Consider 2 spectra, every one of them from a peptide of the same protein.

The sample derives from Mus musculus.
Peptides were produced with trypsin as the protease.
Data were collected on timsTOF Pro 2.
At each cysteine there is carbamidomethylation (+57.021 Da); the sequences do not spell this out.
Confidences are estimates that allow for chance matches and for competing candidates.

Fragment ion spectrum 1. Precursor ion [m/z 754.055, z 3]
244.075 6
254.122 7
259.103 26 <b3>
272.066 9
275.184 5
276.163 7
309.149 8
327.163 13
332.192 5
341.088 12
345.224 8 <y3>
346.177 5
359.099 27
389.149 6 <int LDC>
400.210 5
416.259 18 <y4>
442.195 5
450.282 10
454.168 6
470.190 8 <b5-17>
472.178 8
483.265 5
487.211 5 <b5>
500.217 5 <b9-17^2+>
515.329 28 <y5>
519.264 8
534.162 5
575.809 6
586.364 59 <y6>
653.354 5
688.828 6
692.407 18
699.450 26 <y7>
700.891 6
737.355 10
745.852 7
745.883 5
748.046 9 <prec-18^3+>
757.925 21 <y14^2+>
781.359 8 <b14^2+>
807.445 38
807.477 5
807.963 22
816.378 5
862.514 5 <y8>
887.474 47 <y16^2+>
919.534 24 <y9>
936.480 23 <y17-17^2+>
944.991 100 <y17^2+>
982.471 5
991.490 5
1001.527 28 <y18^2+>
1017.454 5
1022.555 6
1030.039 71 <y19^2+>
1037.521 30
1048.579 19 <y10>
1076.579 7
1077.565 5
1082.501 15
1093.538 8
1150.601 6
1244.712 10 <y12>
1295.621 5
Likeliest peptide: SNGLDCVNRPVEGYLAVAAVR, 0.99

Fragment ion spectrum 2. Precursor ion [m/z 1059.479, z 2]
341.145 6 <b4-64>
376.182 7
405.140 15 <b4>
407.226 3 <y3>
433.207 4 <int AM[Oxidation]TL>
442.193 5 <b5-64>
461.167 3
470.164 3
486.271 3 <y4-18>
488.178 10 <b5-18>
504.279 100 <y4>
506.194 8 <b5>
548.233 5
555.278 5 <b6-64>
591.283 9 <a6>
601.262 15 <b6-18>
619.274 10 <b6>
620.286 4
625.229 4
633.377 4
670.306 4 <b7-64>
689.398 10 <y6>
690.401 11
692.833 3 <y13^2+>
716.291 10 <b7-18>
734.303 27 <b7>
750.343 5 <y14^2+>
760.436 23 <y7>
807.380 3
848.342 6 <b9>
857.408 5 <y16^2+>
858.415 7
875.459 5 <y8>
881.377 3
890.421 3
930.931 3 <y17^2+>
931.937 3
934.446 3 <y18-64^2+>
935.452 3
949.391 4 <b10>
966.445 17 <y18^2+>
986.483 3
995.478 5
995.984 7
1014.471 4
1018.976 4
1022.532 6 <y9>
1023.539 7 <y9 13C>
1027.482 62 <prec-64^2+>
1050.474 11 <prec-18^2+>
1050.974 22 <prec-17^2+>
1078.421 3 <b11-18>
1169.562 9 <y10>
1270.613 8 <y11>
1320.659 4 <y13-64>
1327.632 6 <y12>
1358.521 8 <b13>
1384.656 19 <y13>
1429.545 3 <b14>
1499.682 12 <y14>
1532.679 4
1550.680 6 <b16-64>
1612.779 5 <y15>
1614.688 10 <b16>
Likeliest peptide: ADAM[Oxidation]TLDGGTM[Oxidation]FDAGKPPYK, 0.99

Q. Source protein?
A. Lactotransferrin (Ltf, P08071).

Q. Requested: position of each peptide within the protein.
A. ADAMTLDGGTMFDAGKPPYK (72-91), SNGLDCVNRPVEGYLAVAAVR (438-458).

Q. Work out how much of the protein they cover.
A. In residues: 41 of 707, or 6%.